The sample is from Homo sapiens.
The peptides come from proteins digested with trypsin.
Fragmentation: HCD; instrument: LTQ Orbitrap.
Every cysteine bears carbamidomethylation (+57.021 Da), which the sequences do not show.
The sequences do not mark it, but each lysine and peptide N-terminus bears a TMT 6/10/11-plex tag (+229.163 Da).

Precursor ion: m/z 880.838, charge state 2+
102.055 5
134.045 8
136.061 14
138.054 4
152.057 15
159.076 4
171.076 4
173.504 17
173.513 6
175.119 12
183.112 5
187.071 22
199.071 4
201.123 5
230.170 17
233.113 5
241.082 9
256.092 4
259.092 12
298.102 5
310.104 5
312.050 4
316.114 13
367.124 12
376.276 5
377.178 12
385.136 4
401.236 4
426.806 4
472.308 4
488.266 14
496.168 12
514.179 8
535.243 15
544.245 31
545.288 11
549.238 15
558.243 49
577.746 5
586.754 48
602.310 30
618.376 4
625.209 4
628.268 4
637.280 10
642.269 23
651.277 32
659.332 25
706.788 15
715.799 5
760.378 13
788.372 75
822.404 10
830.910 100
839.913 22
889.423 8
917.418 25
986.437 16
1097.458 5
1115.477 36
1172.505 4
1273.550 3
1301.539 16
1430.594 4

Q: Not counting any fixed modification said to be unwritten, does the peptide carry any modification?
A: Yes, modified as follows: phosphorylation on S10.

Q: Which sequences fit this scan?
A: GGGSGGGEES(ph)EGEEVD
Match probability: 0.99
Other candidates: -

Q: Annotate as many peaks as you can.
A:
immonium E 102.055
y1 134.045
tag ion 230.170
y2 233.113
int. GEE-H2O 298.102
int. GEE 316.114
b3 401.236
b4 488.266
b5 545.288
b6 602.310
b7 659.332
a8 760.378
b8 788.372
a9 889.423
b9 917.418
b10-H3PO4 986.437
b11-H3PO4 1115.477
b12-H3PO4 1172.505
b13-H3PO4 1301.539
b14-H3PO4 1430.594

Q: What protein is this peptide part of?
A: Transcriptional regulator protein Pur-beta (PURB, Q96QR8), residues 295 to 310.

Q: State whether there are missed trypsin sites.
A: Missed sites: 0.